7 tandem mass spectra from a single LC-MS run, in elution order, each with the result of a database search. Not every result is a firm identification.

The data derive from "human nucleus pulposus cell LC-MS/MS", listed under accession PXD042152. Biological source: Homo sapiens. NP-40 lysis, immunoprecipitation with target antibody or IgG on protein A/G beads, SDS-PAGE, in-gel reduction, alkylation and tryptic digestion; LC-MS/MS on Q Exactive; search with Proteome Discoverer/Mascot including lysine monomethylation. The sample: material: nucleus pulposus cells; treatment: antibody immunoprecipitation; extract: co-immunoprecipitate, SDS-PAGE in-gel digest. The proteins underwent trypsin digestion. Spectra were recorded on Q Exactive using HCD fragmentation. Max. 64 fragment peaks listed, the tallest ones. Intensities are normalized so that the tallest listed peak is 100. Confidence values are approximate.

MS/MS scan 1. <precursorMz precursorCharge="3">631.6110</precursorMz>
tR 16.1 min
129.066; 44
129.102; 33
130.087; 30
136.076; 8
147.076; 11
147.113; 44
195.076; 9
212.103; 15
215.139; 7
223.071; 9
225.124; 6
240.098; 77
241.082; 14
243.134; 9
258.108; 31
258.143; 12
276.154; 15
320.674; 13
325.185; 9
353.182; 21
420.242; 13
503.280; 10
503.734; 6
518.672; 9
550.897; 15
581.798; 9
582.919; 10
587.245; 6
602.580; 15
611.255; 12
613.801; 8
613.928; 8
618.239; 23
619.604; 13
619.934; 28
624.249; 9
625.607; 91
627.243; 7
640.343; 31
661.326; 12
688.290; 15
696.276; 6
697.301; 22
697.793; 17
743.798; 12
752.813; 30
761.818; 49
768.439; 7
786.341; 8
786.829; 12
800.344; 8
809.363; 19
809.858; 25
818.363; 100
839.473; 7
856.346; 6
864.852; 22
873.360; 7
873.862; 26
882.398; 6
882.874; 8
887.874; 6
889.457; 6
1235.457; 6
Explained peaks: 147.113 y1 +K, 276.154 y2 +E, 503.280 y4 +NL, 640.343 y5 +H, 320.674 y5²⁺, 768.439 y6 +K, 839.473 y7 +A, 420.242 y7²⁺, 613.801 y10²⁺ +EEE, 697.301 y11²⁺ +E(ca), 761.818 y12²⁺ +E, 818.363 y13²⁺ +L, 882.398 y14²⁺ +Q, 258.108 b2 +EQ, 627.243 b10²⁺, 873.862 b14²⁺, 129.102 y1-H2O, 130.087 y1-NH3, 258.143 y2-H2O, 688.290 y11-H2O²⁺, 752.813 y12-H2O²⁺, 809.363 y13-H2O²⁺, 809.858 y13-NH3²⁺, 240.098 b2-H2O, 241.082 b2-NH3, 353.182 b3-H2O, 1235.457 b10-H2O, 618.239 b10-H2O²⁺, 743.798 b12-H2O²⁺, 800.344 b13-H2O²⁺, 864.852 b14-H2O²⁺, 625.607 precursor-H2O³⁺, 215.139 internal LE-CO, 225.124 internal LE-H2O, 243.134 internal LE
First choice: EQLEEEEEAKHNLEK with a calcium ion in place of two protons (+37.947 Da); the site is not settled - 90%

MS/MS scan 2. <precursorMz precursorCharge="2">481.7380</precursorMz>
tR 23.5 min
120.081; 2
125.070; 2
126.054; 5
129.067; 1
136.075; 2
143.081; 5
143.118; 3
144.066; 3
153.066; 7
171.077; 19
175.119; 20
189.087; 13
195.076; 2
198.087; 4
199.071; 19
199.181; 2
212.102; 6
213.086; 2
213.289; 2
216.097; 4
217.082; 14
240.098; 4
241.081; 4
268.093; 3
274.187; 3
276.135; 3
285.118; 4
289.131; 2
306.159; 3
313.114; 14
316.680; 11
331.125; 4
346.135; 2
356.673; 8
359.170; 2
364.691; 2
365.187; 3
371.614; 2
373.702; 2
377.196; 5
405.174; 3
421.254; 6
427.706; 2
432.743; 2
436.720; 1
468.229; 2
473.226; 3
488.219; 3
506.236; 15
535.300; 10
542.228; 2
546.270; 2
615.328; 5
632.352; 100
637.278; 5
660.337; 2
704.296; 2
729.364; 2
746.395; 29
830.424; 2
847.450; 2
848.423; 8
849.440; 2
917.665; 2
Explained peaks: 175.119 y1 +R, 274.187 y2 +V, 421.254 y3 +F, 535.300 y4 +N, 632.352 y5 +P, 316.680 y5²⁺, 746.395 y6 +N, 373.702 y6²⁺, 847.450 y7 +T, 217.082 b2 +N(deam)T, 331.125 b3 +N, 615.328 y5-NH3, 729.364 y6-NH3, 365.187 y6-NH3²⁺, 830.424 y7-NH3, 199.071 b2-H2O, 313.114 b3-H2O, 189.087 a2, 473.226 precursor-NH3²⁺, 198.087 internal TN-H2O, 212.102 internal NP, 216.097 internal TN, 359.170 internal PNF, 120.081 imm(F)
First choice: N(deam)TNPNFVR - 98%
Calculated mass: 961.4617 Da
Error: -0.3 ppm
Intensity explained: 65%
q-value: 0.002

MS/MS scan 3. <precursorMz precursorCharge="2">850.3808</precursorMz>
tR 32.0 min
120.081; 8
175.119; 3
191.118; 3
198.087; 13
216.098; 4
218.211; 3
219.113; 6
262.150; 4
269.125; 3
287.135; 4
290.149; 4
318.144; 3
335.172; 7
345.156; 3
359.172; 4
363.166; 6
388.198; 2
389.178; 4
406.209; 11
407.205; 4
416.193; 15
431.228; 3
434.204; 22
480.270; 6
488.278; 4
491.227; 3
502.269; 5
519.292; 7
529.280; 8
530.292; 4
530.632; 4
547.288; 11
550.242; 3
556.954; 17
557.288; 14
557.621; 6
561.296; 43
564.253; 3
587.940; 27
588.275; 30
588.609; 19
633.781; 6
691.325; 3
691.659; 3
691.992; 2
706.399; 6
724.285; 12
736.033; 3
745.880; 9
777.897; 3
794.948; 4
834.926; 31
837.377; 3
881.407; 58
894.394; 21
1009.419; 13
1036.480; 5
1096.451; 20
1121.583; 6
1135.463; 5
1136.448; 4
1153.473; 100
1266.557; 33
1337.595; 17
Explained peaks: 175.119 y1 +R, 262.150 y2 +S, 564.253 y4 +C(pam)Q, 724.285 y5 +C(cam), 837.377 y6 +L, 894.394 y7 +G, 1009.419 y8 +D, 1096.451 y9 +S, 1153.473 y10 +G, 1266.557 y11 +I, 633.781 y11²⁺, 1337.595 y12 +A, 216.098 b3 +GSA, 363.166 b4 +F, 434.204 b5 +A, 547.288 b6 +I, 1135.463 y10-H2O, 1136.448 y10-NH3, 198.087 b3-H2O, 345.156 b4-H2O, 416.193 b5-H2O, 529.280 b6-H2O, 335.172 a4, 406.209 a5, 519.292 a6, 191.118 internal AF-CO, 219.113 internal AF, 290.149 internal AFA, 120.081 imm(F)
First choice: GSAFAIGSDGLC(cam)C(pam)QSR - 75%

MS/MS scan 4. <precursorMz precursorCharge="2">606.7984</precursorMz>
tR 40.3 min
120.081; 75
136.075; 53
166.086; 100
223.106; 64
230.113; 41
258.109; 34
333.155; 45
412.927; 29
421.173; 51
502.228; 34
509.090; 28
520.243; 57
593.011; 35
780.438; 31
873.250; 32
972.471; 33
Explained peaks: 166.086 y1 +F, 223.106 y2 +G, 258.109 b2 +QE, 421.173 b3 +Y, 520.243 b4 +V, 333.155 y3-H2O, 502.228 b4-H2O, 972.471 b8-H2O, 230.113 a2, 120.081 imm(F), 136.075 imm(Y)
First choice: QEYVLTQQGF - 99%
Calculated mass: 1211.5823 Da
Error: -0.0 ppm
Intensity explained: 79%
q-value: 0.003

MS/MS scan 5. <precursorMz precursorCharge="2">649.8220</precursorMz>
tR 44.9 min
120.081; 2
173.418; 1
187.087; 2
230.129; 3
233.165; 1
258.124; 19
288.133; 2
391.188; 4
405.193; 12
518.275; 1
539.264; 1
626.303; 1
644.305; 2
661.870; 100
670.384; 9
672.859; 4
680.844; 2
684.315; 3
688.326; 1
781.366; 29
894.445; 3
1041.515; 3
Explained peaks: 684.315 y6, 781.366 y7 +P, 391.188 y7²⁺, 894.445 y8 +L, 1041.515 y9 +F, 258.124 b2 +AW, 405.193 b3 +F, 518.275 b4 +L, 230.129 a2, 539.264 internal PPAC(cam)L, 120.081 imm(F)
First choice: AWFLPPAC(cam)LSH - 90%
Calculated mass: 1297.6278 Da
Error: +1.3 ppm
Intensity explained: 39%
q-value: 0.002

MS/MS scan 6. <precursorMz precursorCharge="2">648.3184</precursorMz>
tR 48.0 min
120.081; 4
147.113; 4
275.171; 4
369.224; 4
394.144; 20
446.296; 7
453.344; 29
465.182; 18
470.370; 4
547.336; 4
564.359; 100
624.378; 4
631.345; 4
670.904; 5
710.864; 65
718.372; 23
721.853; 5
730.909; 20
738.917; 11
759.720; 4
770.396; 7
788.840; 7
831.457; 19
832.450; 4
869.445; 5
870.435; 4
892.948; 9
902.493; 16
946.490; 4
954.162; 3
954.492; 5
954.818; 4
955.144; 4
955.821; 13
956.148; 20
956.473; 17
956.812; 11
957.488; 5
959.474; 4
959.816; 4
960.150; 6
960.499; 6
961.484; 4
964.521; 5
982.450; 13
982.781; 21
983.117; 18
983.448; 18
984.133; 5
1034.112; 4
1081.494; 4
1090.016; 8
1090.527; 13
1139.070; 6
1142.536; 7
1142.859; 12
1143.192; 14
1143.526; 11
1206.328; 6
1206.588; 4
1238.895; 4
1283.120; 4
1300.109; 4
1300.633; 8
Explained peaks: 147.113 y1 +K, 275.171 y2 +Q, 631.345 y5 +QDI, 718.372 y6 +S, 831.457 y7 +L, 902.493 y8 +A, 394.144 b3 +(fo)-SFM, 465.182 b4 +A, 120.081 imm(F)
First choice: (fo)-SFMALSQDIQK - 85%
Calculated mass: 1294.6227 Da
Error: -0.4 ppm
Intensity explained: 16%
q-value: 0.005

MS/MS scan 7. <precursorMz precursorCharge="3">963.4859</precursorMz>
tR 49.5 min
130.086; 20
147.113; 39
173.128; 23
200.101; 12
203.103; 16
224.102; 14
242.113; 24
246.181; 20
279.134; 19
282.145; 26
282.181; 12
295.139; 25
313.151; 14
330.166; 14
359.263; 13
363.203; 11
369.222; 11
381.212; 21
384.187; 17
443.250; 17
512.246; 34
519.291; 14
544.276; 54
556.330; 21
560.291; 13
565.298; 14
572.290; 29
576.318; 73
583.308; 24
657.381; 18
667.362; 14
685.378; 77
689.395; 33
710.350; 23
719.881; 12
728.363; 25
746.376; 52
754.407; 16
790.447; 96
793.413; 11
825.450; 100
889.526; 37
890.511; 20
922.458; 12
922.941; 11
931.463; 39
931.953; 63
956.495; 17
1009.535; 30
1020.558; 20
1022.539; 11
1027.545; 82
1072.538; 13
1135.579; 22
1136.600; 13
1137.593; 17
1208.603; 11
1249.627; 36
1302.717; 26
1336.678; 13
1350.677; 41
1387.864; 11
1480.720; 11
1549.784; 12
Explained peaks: 147.113 y1 +K, 246.181 y2 +V, 359.263 y3 +L, 519.291 y4 +C(cam), 576.318 y5 +G, 689.395 y6 +L, 790.447 y7 +T, 889.526 y8 +V, 1020.558 y9 +M, 1135.579 y10 +S(fo), 1249.627 y11 +N, 1350.677 y12 +T, 1549.784 y14 +AQ, 931.463 y18²⁺, 203.103 b2 +TT, 583.308 b6, 746.376 b7 +Y, 1027.545 b10 +PLA, 130.086 y1-NH3, 922.458 y18-H2O²⁺, 922.941 y18-NH3²⁺, 282.145 b3-H2O, 565.298 b6-H2O, 728.363 b7-H2O, 1009.535 b10-H2O, 200.101 internal AQ, 224.102 internal PGS-H2O, 242.113 internal PGS, 282.181 internal PLA, 313.151 internal APGS, 381.212 internal PPSV, 384.187 internal PGSAA, 512.246 internal PGSAAQ, 544.276 internal PPSVY
First choice: TTPPSVYPLAPGSAAQTNS(fo)MVTLGC(cam)LVK - 90%
Calculated mass: 2887.4460 Da
Error: -3.5 ppm
Intensity explained: 60%
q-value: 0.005